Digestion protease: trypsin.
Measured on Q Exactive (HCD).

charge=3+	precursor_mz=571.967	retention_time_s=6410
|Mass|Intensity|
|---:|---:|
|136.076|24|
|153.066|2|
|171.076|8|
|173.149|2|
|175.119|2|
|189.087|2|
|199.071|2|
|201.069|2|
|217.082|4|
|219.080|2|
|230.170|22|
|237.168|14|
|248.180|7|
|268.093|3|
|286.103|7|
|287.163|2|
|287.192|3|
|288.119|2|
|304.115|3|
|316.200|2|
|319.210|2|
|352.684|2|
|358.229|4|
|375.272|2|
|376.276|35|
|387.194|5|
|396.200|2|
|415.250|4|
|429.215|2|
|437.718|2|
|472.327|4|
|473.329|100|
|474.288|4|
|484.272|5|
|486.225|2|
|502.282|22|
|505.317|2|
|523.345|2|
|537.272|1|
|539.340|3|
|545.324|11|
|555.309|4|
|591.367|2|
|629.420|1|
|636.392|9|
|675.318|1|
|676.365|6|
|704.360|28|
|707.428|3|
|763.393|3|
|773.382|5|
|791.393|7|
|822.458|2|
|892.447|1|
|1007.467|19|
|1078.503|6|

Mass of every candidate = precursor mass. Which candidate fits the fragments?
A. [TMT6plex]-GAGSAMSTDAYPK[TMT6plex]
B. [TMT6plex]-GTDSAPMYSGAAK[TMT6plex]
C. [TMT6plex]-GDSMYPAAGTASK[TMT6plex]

A

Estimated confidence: confident, 99%
Fragment ions: {"y1": 376.276, "y2": 473.329, "y2 2+": 237.168, "y3": 636.392, "y4": 707.428, "y5": 822.458, "b1": 287.192, "b2": 358.229, "b3": 415.250, "b4": 502.282, "b6": 704.360, "b7": 791.393, "b8": 892.447, "b9": 1007.467, "b10": 1078.503, "b4-H2O": 484.272, "b5-H2O": 555.309, "b7-H2O": 773.382, "a4": 474.288, "a6": 676.365, "a7": 763.393, "internal ST-H2O": 171.076, "internal ST": 189.087, "internal TD-H2O": 199.071, "internal MS-H2O": 201.069, "internal TD": 217.082, "internal MS": 219.080, "internal STD-H2O": 286.103, "internal TDA": 288.119, "internal STD": 304.115, "imm(Y)": 136.076, "intact tag": 230.170}